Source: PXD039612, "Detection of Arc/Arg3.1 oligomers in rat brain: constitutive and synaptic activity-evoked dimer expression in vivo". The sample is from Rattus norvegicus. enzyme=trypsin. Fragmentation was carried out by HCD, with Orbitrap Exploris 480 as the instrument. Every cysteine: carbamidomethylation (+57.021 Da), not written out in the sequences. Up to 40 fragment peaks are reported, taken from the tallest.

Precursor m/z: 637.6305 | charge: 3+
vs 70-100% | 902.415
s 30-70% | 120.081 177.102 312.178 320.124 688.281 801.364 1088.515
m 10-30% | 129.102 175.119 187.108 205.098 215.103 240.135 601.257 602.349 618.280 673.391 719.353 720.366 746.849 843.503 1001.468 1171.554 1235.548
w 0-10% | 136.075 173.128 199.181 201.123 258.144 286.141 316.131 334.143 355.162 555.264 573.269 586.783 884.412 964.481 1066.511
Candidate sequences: unidentified
Neutral mass: 1909.870 Da